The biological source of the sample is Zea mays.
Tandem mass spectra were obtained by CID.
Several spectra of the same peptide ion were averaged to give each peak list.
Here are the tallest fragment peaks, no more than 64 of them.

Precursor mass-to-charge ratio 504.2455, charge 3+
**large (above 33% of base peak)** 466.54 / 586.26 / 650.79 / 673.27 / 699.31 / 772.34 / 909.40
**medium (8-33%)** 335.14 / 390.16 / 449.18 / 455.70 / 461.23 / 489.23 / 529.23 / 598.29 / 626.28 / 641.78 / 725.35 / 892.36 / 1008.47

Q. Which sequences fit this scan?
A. IPEYVHVSHNC[+57.0215]R (very strong, 99%)

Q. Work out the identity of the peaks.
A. 335.14 (y2), 390.16 (internal-PEY), 449.18 (y3), 466.54 (y11 3+), 489.23 (internal-PEYV), 529.23 (internal-EYVH), 626.28 (internal-PEYVH), 641.78 (y10-H2O 2+), 650.79 (y10 2+), 673.27 (y5), 699.31 (y11 2+), 725.35 (internal-PEYVHV), 772.34 (y6), 892.36 (y7-NH3), 909.40 (y7), 1008.47 (y8)